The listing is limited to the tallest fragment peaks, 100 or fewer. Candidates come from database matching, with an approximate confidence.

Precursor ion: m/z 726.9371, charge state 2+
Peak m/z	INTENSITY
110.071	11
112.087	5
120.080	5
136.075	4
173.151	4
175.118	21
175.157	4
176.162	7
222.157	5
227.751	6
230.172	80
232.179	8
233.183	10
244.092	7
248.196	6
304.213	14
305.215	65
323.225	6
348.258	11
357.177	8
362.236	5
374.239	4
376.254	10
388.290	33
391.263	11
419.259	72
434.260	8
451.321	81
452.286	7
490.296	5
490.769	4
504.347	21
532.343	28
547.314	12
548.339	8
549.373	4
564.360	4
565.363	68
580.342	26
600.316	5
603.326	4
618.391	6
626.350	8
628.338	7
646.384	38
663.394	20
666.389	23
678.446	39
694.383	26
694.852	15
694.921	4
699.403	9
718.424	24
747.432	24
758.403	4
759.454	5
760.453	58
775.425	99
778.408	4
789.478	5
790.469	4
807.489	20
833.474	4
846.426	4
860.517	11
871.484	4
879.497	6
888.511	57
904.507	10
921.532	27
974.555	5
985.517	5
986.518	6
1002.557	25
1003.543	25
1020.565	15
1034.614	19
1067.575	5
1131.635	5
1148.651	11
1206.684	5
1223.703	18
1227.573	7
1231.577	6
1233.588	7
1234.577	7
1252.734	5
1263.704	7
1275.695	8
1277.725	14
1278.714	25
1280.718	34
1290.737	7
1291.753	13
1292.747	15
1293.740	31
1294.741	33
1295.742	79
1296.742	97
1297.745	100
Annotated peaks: 305.22 -> intact tag, 357.18 -> LNE internal, 391.26 -> a_1, 419.26 -> b_1, 451.32 -> y_1, 504.35 -> a_2, 532.34 -> b_2, 548.34 -> y_2-NH3, 565.36 -> y_2, 618.39 -> a_3, 646.38 -> b_3, 678.45 -> y_3, 718.42 -> p-NH3(2+), 747.43 -> a_4, 758.40 -> b_4-NH3, 775.43 -> b_4, 789.48 -> y_4-H2O, 790.47 -> y_4-NH3, 807.49 -> y_4, 860.52 -> a_5, 871.48 -> b_5-NH3, 888.51 -> b_5, 904.51 -> y_5-NH3, 921.53 -> y_5, 974.56 -> a_6, 1002.56 -> b_6, 1034.61 -> y_6
Plausible peptides:
1) (tmtpro)-NLNEINK(tmtpro): secure, 99%
Intensity explained: 41% | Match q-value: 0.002 | Organism: Homo sapiens | Precursor neutral mass: 1451.860 Da

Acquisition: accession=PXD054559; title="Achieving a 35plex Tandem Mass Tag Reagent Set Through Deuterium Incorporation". The material is from Homo sapiens. Sample conditions: material: cells. Protein cleavage by trypsin. Frag. method: HCD.